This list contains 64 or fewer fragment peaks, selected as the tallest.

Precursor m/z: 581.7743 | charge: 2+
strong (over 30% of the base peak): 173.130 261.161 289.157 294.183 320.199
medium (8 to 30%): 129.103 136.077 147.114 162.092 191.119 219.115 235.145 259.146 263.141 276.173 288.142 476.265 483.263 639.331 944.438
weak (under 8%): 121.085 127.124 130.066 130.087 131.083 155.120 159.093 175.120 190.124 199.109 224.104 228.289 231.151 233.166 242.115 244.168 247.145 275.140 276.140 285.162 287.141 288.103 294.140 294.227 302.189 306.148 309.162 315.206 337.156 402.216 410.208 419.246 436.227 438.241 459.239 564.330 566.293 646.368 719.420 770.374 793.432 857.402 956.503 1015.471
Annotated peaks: 175.120 is y1+ +R, 419.246 is y3+ +PF, 476.265 is y4+ +G, 639.331 is y5+ +Y, 770.374 is y6+ +M, 857.402 is y7+ +S, 944.438 is y8+ +S, 1015.471 is y9+ +A, 219.115 is b2+ +FA, 306.148 is b3+ +S, 402.216 is y3-NH3+, 459.239 is y4-NH3+, 191.119 is a2+, 136.077 is imm(Y)
Rank 1: FASSMYGPFR
Match confidence: 0.99
Modified residues: none; Elemental formula: C54H75N13O14S; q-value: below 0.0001; Order taken from the database: P8-F9

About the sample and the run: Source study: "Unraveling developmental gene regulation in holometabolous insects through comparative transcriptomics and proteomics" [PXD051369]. The sample was taken from Bombyx mori. The sample: material: whole animal; time: egg, freshly laid (white); stage: egg. Peptides were produced with trypsin as the protease. The fragmentation method was HCD, and the measurements were made on Orbitrap Exploris 480.